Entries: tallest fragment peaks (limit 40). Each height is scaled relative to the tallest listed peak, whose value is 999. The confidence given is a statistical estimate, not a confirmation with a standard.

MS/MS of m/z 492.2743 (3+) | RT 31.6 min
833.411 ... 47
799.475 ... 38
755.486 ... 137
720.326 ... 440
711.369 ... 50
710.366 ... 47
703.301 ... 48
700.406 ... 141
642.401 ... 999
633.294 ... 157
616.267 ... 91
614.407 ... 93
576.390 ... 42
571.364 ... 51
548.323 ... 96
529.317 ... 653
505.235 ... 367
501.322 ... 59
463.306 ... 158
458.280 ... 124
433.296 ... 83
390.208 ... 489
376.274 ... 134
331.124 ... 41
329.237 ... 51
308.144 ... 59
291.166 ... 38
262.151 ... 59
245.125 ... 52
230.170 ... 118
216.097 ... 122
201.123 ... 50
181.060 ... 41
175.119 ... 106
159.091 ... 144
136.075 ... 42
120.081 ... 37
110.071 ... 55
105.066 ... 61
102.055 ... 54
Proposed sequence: [TMT6plex]-VEALISQDGASR 99%
PTMs: a TMT 6/10/11-plex tag on the N-terminus | Chemical formula: C59[13C]4H108N17[15N]O22 | Bond coverage: 10 of 11 | Neutral mass: 1473.801 Da
Fragment matches:
833.411 ... 47 y8
799.475 ... 38 unknown
755.486 ... 137 b5
720.326 ... 440 y7
711.369 ... 50 unknown
710.366 ... 47 unknown
703.301 ... 48 y7-NH3
700.406 ... 141 unknown
642.401 ... 999 b4
633.294 ... 157 y6
616.267 ... 91 y6-NH3
614.407 ... 93 a4
576.390 ... 42 unknown
571.364 ... 51 unknown
548.323 ... 96 unknown
529.317 ... 653 b3
505.235 ... 367 y5
501.322 ... 59 a3
463.306 ... 158 unknown
458.280 ... 124 b2
433.296 ... 83 unknown
390.208 ... 489 y4
376.274 ... 134 unknown
331.124 ... 41 int(SQD)
329.237 ... 51 b1
308.144 ... 59 y6-H2O++
291.166 ... 38 unknown
262.151 ... 59 y2
245.125 ... 52 y2-NH3
230.170 ... 118 cleaved tag
216.097 ... 122 int(SQ)
201.123 ... 50 int(IS)
181.060 ... 41 unknown
175.119 ... 106 y1
159.091 ... 144 unknown
136.075 ... 42 unknown
120.081 ... 37 unknown
110.071 ... 55 unknown
105.066 ... 61 unknown
102.055 ... 54 imm E

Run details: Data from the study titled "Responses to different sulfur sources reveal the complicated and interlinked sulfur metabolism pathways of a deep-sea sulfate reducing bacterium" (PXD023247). The sample was taken from Oceanidesulfovibrio marinus. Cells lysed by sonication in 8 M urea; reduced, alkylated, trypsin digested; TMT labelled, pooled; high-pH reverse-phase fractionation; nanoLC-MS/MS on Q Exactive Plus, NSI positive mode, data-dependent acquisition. Sample details: run type: fraction series; strain: CS1; material: cells. The proteins were cleaved with trypsin. Measured on Q Exactive Plus (HCD).